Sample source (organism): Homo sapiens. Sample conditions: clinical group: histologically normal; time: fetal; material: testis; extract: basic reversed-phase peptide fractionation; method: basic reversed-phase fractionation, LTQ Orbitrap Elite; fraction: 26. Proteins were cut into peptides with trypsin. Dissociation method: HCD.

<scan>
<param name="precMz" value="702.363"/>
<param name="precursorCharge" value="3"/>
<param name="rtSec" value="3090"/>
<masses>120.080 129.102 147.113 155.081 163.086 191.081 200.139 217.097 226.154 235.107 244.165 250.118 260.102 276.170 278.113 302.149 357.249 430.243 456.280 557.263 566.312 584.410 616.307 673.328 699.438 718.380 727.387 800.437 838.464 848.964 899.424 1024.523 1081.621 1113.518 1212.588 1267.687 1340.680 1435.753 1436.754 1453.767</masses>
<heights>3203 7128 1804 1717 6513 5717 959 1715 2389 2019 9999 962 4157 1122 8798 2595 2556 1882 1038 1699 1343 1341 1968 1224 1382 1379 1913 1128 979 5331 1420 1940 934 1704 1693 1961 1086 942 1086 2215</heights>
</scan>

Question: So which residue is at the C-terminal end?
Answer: Lysine, K.

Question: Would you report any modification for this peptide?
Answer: Affirmative: carbamylation on the N-terminus.

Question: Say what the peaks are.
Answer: y1 +K at 147.11; y2 +P at 244.17; y3 +L at 357.25; y5 +VK at 584.41; y6 +D at 699.44; y10 at 1081.62; y12 +GE at 1267.69; y15(2+) +GFK at 800.44; y16(2+) +P at 848.96; y16(3+) at 566.31; b1 +[Carbamyl]-F at 191.08; b2 +S at 278.11; y1-H2O at 129.10; y2-H2O at 226.15; b2-H2O at 260.10; a1 at 163.09; a2 at 250.12; int. PG at 155.08; int. FK at 276.17; int. PGF at 302.15; int. PGFK at 430.24; int. DVKL at 456.28; int. PGFKGE at 616.31; immonium F at 120.08

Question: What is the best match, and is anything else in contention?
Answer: [Carbamyl]-FSMPGFKGEGPEVDVKLPK
Posterior probability: 0.99